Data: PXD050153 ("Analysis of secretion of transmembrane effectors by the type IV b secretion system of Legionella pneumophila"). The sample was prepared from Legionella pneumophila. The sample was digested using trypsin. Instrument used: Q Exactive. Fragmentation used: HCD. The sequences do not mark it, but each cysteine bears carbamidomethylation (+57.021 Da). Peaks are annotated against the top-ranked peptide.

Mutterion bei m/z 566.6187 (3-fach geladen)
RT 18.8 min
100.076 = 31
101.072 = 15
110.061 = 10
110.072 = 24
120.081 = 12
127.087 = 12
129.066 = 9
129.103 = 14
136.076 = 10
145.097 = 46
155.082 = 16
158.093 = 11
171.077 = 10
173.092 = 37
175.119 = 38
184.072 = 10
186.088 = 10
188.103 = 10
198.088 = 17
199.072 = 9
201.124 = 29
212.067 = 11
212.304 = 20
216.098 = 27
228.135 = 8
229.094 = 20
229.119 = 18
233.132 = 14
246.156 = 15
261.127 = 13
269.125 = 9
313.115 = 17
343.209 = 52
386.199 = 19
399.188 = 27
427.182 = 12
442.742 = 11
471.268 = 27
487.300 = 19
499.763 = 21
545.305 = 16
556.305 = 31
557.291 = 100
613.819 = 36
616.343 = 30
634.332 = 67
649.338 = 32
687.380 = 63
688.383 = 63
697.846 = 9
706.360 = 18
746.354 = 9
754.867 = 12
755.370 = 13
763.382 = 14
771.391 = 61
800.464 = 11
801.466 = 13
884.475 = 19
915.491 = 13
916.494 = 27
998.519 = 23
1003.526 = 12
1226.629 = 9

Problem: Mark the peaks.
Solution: 175.119 -> y1 | 246.156 -> y2 | 343.209 -> y3 | 471.268 -> y4 | 634.332 -> y5 | 771.391 -> y6 | 386.199 -> y6²⁺ | 884.475 -> y7 | 442.742 -> y7²⁺ | 998.519 -> y8 | 499.763 -> y8²⁺ | 556.305 -> y9²⁺ | 1226.629 -> y10 | 613.819 -> y10²⁺ | 649.338 -> y11²⁺ | 706.360 -> y12²⁺ | 763.382 -> y13²⁺ | 173.092 -> b2 | 158.093 -> y1-NH3 | 697.846 -> y12-NH3²⁺ | 754.867 -> y13-NH3²⁺ | 155.082 -> b2-H2O | 269.125 -> b3-H2O | 145.097 -> a2 | 186.088 -> int(NA) | 201.124 -> int(DL-CO) | 228.135 -> int(LN) | 229.094 -> int(NN) | 229.119 -> int(DL) | 101.072 -> immonium Q | 110.072 -> immonium H | 136.076 -> immonium Y | 755.370 -> y13-NH3²⁺+i

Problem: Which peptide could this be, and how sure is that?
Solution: ATNNADLNLHYQPAR (0.99)
Likely also present: QSDIAEQIAR (2+), giving 216.098 -> b2 | 487.300 -> y4 | 616.343 -> y5 | 687.380 -> y6 | 800.464 -> y7 | 915.491 -> y8